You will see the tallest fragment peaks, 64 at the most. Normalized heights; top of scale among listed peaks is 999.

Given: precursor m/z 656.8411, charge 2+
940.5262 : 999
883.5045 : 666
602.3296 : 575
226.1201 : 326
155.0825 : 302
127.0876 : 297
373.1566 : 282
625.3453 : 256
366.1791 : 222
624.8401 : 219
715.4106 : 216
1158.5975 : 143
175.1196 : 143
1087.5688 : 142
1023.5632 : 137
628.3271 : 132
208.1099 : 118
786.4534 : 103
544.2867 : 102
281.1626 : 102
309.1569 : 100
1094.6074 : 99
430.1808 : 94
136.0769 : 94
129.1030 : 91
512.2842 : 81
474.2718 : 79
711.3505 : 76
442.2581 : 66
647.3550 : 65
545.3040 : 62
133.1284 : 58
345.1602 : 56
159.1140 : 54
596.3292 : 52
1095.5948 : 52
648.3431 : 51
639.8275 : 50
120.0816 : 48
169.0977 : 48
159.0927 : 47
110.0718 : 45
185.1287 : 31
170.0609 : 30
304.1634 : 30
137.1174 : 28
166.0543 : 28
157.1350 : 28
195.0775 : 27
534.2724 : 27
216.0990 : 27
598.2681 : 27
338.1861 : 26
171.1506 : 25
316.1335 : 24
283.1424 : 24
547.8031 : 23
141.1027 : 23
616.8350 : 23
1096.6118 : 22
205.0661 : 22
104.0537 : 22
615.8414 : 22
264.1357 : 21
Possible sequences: {"GPAM[+15.9949]GPALGAGIER": "99%"}
Calculated monoisotopic mass: 1311.6605 Da | Protein: Heterogeneous nuclear ribonucleoprotein M (HNRNPM, P52272) | Protein positions: 593-606 | Taxon: Homo sapiens | Stretches of unproven order: G11-I12
Assigned peaks:
940.5262 : 999 (y10)
883.5045 : 666 (y9)
602.3296 : 575 (y6)
226.1201 : 326 (b3)
155.0825 : 302 (b2)
127.0876 : 297 (a2)
373.1566 : 282 (b4)
625.3453 : 256 (precursor-64^2 isotope)
366.1791 : 222 (b5-64)
624.8401 : 219 (precursor-64^2)
715.4106 : 216 (y7)
1158.5975 : 143 (y12)
175.1196 : 143 (y1)
1087.5688 : 142 (y11)
1023.5632 : 137 (y11-64)
628.3271 : 132 (y13^2)
208.1099 : 118 (b3-18)
786.4534 : 103 (y8)
544.2867 : 102 (y11^2)
281.1626 : 102 (n/a)
309.1569 : 100 (b4-64)
1094.6074 : 99 (y12-64)
430.1808 : 94 (b5)
136.0769 : 94 (n/a)
129.1030 : 91 (n/a)
512.2842 : 81 (y11-64^2)
474.2718 : 79 (y4)
711.3505 : 76 (b8)
442.2581 : 66 (y9^2)
647.3550 : 65 (b8-64)
545.3040 : 62 (y5)
133.1284 : 58 (n/a)
345.1602 : 56 (a4)
159.1140 : 54 (n/a)
596.3292 : 52 (y13-64^2)
1095.5948 : 52 (n/a)
648.3431 : 51 (n/a)
639.8275 : 50 (n/a)
120.0816 : 48 (n/a)
169.0977 : 48 (internal-PA)
159.0927 : 47 (n/a)
110.0718 : 45 (n/a)
185.1287 : 31 (internal-AL)
170.0609 : 30 (n/a)
304.1634 : 30 (y2)
137.1174 : 28 (n/a)
166.0543 : 28 (n/a)
157.1350 : 28 (internal-AL-28)
195.0775 : 27 (n/a)
534.2724 : 27 (b7-64)
216.0990 : 27 (n/a)
598.2681 : 27 (b7)
338.1861 : 26 (n/a)
171.1506 : 25 (n/a)
316.1335 : 24 (internal-PAM[+15.9949])
283.1424 : 24 (n/a)
547.8031 : 23 (n/a)
141.1027 : 23 (internal-PA-28)
616.8350 : 23 (n/a)
1096.6118 : 22 (n/a)
205.0661 : 22 (internal-M[+15.9949]G)
104.0537 : 22 (imm M)
615.8414 : 22 (n/a)
264.1357 : 21 (n/a)

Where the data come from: Derived from Homo sapiens. The sample: extract: whole proteome; method: triplex SILAC (light/medium/heavy), basic reversed-phase fractionation, Q Exactive; silac mix: light DMSO, medium lenalidomide 1 uM, heavy lenalidomide 10 uM; fraction: 23. Spectra were acquired by HCD fragmentation.